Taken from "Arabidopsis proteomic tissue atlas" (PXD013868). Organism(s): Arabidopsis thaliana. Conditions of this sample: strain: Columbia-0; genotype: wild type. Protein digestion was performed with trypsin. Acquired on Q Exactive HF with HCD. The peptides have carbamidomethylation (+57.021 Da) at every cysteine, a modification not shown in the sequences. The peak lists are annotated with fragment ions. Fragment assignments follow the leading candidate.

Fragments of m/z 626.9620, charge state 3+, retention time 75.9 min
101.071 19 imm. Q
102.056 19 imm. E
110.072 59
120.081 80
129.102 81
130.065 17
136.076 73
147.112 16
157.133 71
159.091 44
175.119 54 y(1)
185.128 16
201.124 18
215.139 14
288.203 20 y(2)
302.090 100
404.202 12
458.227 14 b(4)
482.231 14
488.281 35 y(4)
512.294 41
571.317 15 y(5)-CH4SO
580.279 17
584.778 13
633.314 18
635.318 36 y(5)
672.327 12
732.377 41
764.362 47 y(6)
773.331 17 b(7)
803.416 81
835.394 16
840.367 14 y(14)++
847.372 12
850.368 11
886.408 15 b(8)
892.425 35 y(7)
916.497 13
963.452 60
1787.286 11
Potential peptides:
1) AKEEAEDLTQEM[Oxidation]AELR [99%]
Mods: oxidation on M12; Precursor error: -1.9 ppm; Backbone bonds with an ion: 10 of 15; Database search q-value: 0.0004; Observed mass: 1877.864 Da; Order not fixed by the main ion series: A1-K2, A5-D7, A13-E14